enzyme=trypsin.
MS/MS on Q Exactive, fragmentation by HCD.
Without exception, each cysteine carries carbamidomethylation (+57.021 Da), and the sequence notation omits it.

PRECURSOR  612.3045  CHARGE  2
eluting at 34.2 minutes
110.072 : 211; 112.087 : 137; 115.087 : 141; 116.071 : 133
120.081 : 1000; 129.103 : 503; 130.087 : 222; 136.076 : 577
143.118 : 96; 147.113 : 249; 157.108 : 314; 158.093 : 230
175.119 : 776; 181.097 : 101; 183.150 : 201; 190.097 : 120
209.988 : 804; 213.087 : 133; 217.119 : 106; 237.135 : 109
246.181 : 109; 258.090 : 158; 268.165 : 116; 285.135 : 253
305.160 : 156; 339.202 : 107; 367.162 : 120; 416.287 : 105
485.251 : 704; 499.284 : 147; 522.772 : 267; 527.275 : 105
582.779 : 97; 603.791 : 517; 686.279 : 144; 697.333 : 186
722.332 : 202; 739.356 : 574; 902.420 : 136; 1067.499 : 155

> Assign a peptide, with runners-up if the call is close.
1) RPCIPDYFR: 99%

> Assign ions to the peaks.
y1	175.119
y3	485.251
y5	697.333
y8	1067.499
b4	527.275
b6	739.356
b7	902.420
y1-H2O	157.108
y1-NH3	158.093
y2-NH3	305.160
b2-NH3	237.135
b6-NH3	722.332
a4	499.284
prec-NH3++	603.791
internal PD	213.087
internal PC	258.090
imm(R-NH3)	112.087
imm(F)	120.081
imm(Y)	136.076

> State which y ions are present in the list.
y1, y3, y5 and y8.

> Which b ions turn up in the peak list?
b4, b6 and b7.